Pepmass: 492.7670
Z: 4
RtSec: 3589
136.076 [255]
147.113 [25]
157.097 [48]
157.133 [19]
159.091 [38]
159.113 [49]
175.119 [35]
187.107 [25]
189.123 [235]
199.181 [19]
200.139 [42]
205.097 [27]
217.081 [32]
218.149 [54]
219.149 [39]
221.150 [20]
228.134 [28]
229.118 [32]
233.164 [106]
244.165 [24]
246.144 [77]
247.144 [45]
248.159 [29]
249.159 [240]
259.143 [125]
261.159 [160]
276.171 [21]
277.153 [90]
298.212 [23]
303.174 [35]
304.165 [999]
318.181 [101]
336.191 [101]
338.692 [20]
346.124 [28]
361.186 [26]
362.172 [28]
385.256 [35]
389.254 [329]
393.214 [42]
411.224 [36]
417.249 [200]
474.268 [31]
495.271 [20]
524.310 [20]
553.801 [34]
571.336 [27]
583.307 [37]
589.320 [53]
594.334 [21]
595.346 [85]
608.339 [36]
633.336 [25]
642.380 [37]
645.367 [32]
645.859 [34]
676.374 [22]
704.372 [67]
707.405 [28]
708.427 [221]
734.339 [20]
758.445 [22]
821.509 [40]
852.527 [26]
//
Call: LDRTFAVTDELVFKDAK (90%)
Formula: C89H142N22O28; Calculated monoisotopic mass: 1967.0364 Da; Error: +1.3 ppm; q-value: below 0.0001; Measured neutral mass: 1967.039 Da; Order not fixed by the main ion series: L1-D2, R3-F5, T8-L11, F13-D15
Peak identities: {"y1": 147.11, "y2": 218.15, "y5": 608.34, "y6": 707.41, "y10²⁺": 583.31, "b2": 229.12, "b5": 633.34, "b6": 704.37, "y2-H2O": 200.14, "b7-H2O²⁺": 393.21, "a6": 676.37}
Likely co-fragmented peptide: YLIALYTK, 2+, precursor 492.79. Ions: y2 248.16, b2 277.15, y3 411.22, y4 524.31, y5 595.35, y6 708.43, y7 821.51

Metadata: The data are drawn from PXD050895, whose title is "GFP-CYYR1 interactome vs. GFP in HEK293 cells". Organism(s): Homo sapiens. The sample: strain: HEK293; material: cell lysate; extract: GFP-Trap affinity pull-down. Protein digestion was performed with trypsin. Instrument: Q Exactive HF-X; fragmentation: HCD.